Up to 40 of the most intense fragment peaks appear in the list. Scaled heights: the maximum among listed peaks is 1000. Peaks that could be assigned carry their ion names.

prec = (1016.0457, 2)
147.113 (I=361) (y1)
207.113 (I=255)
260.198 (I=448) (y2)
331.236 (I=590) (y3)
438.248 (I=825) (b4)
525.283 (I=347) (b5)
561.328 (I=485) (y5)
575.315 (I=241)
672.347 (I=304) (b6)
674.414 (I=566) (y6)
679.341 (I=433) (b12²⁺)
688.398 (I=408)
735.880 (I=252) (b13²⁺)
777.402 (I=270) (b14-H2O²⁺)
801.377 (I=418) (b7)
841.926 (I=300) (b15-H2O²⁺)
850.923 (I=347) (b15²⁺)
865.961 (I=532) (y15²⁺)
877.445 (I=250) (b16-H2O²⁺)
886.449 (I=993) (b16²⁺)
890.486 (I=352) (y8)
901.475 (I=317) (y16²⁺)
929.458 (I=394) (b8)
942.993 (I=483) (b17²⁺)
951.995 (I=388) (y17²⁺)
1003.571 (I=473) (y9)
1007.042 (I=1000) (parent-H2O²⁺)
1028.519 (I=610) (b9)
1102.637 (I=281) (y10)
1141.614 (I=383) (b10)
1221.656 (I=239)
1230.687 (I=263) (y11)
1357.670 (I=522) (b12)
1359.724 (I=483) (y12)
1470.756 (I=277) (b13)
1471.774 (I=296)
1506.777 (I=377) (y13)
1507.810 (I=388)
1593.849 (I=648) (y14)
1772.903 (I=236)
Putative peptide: KTAHSFEQVLTDITEAIK
Chance of being right: 99%
Elemental formula: C90H147N23O30 | Calculated mass: 2030.0684 Da | Mass error: +4.1 ppm | Explained intensity: 88% | Backbone bonds with an ion: 15 of 17 | Precursor neutral mass: 2030.077 Da

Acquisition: The sample is from Homo sapiens. The sample was digested using trypsin. Fragmentation = HCD.